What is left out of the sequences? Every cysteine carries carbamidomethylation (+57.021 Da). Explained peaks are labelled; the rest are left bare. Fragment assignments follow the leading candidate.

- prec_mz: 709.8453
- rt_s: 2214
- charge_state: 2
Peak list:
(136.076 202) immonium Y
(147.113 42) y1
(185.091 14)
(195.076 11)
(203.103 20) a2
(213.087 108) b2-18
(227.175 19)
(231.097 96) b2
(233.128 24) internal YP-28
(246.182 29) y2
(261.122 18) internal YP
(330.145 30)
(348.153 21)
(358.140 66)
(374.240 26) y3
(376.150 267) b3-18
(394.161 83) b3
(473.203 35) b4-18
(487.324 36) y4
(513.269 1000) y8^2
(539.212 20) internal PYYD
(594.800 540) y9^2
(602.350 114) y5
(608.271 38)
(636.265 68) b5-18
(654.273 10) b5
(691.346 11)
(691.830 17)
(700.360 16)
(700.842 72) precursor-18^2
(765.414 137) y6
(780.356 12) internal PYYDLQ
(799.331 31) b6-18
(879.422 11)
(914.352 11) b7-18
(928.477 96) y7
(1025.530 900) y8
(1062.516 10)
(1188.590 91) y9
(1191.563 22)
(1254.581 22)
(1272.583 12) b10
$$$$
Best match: ETYPYYDLQVK
Chance of being right: 99%
Alternative assignments: none
Modified residues: none; Elemental formula: C67H95N13O21; Error: -0.4 ppm; Precursor neutral mass: 1417.676 Da; Order not fixed by the main ion series: E1-T2

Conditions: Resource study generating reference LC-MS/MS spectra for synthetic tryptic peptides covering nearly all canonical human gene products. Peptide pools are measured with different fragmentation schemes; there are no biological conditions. Experimental condition: run type: standard. Tandem mass spectra were obtained by HCD. These are synthetic peptides, not a digest.